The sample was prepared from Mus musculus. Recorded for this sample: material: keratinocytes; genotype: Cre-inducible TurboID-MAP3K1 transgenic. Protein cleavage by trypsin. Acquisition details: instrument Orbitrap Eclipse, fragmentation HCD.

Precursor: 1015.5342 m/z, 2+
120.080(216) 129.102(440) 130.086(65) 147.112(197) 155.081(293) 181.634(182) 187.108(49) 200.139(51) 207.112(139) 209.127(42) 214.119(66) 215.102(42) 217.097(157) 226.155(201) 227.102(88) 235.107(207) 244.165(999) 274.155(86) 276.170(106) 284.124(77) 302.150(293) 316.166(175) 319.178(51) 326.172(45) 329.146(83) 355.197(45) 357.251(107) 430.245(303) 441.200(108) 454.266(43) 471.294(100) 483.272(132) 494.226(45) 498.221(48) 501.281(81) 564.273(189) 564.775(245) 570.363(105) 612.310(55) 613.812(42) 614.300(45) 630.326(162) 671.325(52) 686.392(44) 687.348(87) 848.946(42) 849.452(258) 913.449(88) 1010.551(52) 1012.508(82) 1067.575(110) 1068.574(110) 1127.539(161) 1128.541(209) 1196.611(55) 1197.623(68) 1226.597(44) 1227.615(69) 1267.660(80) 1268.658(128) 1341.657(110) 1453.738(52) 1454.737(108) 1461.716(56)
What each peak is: y1 +K at 147.112, y2 +P at 244.165, y3 +L at 357.251, y4 +N at 471.294, y5 +V at 570.363, y9 at 1010.551, y10 +G at 1067.575, y11 +E at 1196.611, y12 +A at 1267.660, y16^2+ at 848.946, b2 +FS at 235.107, y1-18 at 129.102, y1-17 at 130.086, y2-18 at 226.155, y4-17 at 454.266, b2-18 at 217.097, b3-18 at 316.166, a2 at 207.112, int(EGP) at 284.124, int(PGF) at 302.150, int(PEV) at 326.172, int(DVN) at 329.146, int(PGFK) at 430.245, int(PEVD) at 441.200, int(PGFKA) at 501.281, int(PGFKAE) at 630.326, immonium F at 120.080, y10 M+1 at 1068.574, y11 M+1 at 1197.623
Candidate: FSVPGFKAEGPEVDVNLPK
Chance of being right: 99%
Mods: none; Chemical formula: C94H144N22O28; Calculated monoisotopic mass: 2029.0520 Da; Share of listed intensity explained: 58%; Bond coverage: 11 of 18; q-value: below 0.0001; Protein: AHNAK nucleoprotein (Ahnak, E9Q616); Position in protein: 756-774; Precursor neutral mass: 2029.054 Da; Order not fixed by the main ion series: F1-S2, P4-K7, P11-D14